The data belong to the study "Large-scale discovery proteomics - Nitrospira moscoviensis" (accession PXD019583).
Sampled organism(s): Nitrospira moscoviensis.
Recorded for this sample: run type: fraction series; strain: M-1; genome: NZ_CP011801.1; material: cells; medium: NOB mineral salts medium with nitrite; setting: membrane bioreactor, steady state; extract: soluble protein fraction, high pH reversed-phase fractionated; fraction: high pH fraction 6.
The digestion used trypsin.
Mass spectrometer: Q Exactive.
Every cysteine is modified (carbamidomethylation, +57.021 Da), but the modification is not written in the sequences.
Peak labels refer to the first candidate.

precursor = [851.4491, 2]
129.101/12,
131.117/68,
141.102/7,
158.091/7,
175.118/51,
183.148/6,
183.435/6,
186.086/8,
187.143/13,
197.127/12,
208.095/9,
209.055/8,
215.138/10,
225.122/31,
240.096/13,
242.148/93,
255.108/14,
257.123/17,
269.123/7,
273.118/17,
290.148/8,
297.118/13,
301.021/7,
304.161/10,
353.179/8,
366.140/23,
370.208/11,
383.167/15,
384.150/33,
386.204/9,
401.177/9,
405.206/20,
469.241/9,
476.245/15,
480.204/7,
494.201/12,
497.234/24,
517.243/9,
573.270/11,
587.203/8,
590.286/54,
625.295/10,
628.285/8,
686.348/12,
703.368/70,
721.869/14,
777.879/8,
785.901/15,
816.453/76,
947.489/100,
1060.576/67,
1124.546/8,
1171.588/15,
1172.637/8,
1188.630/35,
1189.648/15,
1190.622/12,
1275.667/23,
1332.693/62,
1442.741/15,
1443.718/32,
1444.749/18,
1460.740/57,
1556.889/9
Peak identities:
- 175.118: y1 +R
- 304.161: y2 +E
- 405.206: y3 +T
- 476.245: y4 +A
- 590.286: y5 +N
- 703.368: y6 +L
- 816.453: y7 +I
- 947.489: y8 +M
- 1060.576: y9 +L
- 1188.630: y10 +Q
- 1275.667: y11 +S
- 1332.693: y12 +G
- 1460.740: y13 +Q
- 242.148: b2 +LQ
- 370.208: b3 +Q
- 158.091: y1-NH3
- 686.348: y6-NH3
- 1442.741: y13-H2O
- 1443.718: y13-NH3
- 721.869: y13-H2O++
- 785.901: y14-H2O++
- 225.122: b2-NH3
- 353.179: b3-NH3
- 497.234: b5-NH3
- 625.295: b6-NH3
- 186.086: int. QG
- 255.108: int. QGS-H2O
- 257.123: int. QQ
- 273.118: int. QGS
- 386.204: int. GSQL
- 401.177: int. QQGS
Proposed peptide: LQQGSQLMILNATER
Certainty: 99%
Formula: C71H124N22O24S | Calculated monoisotopic mass: 1700.8880 Da | Error: -2.5 ppm | Bonds covered: 13 of 14 | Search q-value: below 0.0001 | Protein's organism: Nitrospira moscoviensis | Measured neutral mass: 1700.884 Da